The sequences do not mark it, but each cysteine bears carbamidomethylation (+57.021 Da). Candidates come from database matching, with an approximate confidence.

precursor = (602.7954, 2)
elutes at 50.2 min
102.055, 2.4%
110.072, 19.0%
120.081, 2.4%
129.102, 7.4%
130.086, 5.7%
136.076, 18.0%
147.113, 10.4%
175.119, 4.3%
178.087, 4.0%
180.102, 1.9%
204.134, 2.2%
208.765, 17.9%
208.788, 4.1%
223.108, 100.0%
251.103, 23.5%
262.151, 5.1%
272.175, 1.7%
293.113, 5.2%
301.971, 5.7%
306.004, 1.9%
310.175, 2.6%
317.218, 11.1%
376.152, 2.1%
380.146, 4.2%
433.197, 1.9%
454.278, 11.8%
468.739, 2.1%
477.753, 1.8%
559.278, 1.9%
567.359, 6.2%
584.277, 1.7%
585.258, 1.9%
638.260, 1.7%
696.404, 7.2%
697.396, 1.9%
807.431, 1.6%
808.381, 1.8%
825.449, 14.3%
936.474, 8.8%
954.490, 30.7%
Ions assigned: [(147.113, "y(1) +K"), (317.218, "y(3) +GL"), (454.278, "y(4) +H"), (567.359, "y(5) +I"), (696.404, "y(6) +E"), (825.449, "y(7) +E"), (954.490, "y(8) +E"), (477.753, "y(8)++"), (559.278, "y(9)++ +Y"), (251.103, "b(2) +SY"), (380.146, "b(3) +E"), (129.102, "y(1)-H2O"), (130.086, "y(1)-NH3"), (807.431, "y(7)-H2O"), (936.474, "y(8)-H2O"), (468.739, "y(8)-H2O++"), (223.108, "a(2)"), (293.113, "int YE"), (102.055, "imm(E)"), (110.072, "imm(H)"), (136.076, "imm(Y)")]
Peptide: SYEEEIHGLK
ID confidence: 0.99
Runners-up: none found
Formula: C53H81N13O19 | Monoisotopic mass: 1203.5772 Da | Cleavages seen: 8 of 9 | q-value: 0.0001 | Observed mass: 1203.576 Da | Order not fixed by the main ion series: G8-L9

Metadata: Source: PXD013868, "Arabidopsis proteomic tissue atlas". The material is from Arabidopsis thaliana. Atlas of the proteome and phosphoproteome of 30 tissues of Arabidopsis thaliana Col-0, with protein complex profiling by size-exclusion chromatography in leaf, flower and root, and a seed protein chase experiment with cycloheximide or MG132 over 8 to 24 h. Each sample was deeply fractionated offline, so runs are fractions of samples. Sample details: strain: Columbia-0; genotype: wild type. Digested with trypsin. Instrument used: Q Exactive HF. Fragmentation used: HCD.